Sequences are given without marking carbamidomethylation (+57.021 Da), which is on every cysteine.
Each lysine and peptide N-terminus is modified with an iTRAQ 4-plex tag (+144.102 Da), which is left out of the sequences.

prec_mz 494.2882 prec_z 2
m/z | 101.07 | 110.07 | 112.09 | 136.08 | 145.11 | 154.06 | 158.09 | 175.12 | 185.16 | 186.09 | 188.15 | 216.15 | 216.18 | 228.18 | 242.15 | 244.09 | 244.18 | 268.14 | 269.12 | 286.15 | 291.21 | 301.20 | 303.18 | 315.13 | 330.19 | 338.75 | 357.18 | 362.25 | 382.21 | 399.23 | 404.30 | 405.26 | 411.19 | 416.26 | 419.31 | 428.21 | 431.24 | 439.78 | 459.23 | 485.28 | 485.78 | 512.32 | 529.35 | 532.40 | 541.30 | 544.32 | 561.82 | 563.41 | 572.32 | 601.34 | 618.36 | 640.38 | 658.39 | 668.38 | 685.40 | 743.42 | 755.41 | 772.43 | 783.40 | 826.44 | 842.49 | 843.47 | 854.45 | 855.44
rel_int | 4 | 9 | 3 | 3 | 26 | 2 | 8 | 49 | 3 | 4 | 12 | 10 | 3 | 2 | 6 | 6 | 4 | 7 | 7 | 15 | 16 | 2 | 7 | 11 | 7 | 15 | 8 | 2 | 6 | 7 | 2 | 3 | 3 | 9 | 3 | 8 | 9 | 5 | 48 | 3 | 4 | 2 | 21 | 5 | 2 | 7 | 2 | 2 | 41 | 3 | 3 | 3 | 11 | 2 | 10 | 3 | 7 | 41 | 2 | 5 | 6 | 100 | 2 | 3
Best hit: ANELLQR (0.70); alternatively ANEILQR (0.30)
Mass alone cannot separate the I and L versions.
Neutral mass: 986.562 Da
Fragment matches (first sequence):
- 101.07: imm. Q
- 112.09: imm. R-NH3
- 145.11: intact tag
- 158.09: y(1)-NH3
- 175.12: y(1)
- 188.15: a(1)
- 216.15: b(1)
- 242.15: internal LQ
- 244.09: internal NE
- 286.15: y(2)-NH3
- 303.18: y(2)
- 330.19: b(2)
- 357.18: internal NEL
- 399.23: y(3)-NH3
- 416.26: y(3)
- 431.24: a(3)
- 459.23: b(3)
- 485.28: p-H2O²⁺
- 485.78: p-NH3²⁺
- 512.32: y(4)-NH3
- 529.35: y(4)
- 544.32: a(4)
- 572.32: b(4)
- 640.38: y(5)-H2O
- 658.39: y(5)
- 685.40: b(5)
- 755.41: y(6)-NH3
- 772.43: y(6)

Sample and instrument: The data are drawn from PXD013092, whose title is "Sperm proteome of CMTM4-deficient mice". Sampled organism(s): Mus musculus. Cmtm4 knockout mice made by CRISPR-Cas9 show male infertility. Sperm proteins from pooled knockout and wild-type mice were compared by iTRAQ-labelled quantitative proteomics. Proteolysis was carried out with trypsin. The instrument was Q Exactive.